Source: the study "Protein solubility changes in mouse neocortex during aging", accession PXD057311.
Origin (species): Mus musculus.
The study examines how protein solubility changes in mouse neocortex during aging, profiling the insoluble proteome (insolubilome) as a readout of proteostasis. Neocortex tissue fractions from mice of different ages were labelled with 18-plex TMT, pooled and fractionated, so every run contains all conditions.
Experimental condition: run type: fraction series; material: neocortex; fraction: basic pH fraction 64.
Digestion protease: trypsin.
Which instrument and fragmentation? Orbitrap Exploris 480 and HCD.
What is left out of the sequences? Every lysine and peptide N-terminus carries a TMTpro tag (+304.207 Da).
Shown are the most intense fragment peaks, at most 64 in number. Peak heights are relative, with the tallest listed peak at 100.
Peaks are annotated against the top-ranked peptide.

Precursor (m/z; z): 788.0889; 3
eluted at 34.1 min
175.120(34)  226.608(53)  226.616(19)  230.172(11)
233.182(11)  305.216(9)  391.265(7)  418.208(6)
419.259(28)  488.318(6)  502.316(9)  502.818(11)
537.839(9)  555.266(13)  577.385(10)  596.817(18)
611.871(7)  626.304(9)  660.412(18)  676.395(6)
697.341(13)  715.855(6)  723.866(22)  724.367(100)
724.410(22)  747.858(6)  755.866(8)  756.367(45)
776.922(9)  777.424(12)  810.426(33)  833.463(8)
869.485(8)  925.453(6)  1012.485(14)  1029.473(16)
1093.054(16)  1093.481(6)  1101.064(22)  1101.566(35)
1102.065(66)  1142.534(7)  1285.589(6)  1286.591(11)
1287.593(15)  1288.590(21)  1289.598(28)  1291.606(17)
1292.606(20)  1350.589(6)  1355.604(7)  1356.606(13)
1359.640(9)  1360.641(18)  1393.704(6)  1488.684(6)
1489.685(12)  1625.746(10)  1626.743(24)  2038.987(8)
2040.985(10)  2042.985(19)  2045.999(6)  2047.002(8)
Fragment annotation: 175.120 y1 | 305.216 tag ion | 418.208 y3 | 502.316 b3^2 | 502.818 b3^2 M+1 | 537.839 b4^2 | 555.266 y4 | 626.304 y5 | 697.341 y6 | 776.922 b8^2 | 777.424 b8^2 M+1 | 810.426 y7 | 833.463 b9^2 | 925.453 y8 | 1012.485 y9 | 1288.590 y11 | 1289.598 y11 M+1 | 1359.640 y12 | 1488.684 y13 | 1625.746 y14
Sequence: KHEAFESDLAAHQDR [99%]
Monoisotopic mass: 2361.2323 Da
Precursor error: +5.3 ppm
Explained intensity: 26%